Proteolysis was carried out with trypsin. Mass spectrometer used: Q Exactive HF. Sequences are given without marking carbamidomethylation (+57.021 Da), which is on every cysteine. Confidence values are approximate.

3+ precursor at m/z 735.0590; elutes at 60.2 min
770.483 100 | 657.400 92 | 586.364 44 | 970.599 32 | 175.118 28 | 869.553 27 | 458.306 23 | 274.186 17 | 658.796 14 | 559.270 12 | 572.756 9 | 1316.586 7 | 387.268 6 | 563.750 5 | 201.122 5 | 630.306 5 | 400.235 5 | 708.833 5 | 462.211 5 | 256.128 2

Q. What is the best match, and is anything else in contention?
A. KTDDVAGDGTTTATVLAQALVR (confidence 0.99)

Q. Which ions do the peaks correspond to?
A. y_7 770.483; y_6 657.400; y_5 586.364; y_9 970.599; y_1 175.118; y_8 869.553; y_4 458.306; y_2 274.186; b_14-H2O^2 658.796; b_5 559.270; b_12-H2O^2 572.756; b_14-H2O 1316.586; y_3 387.268; TV internal 201.122; b_6 630.306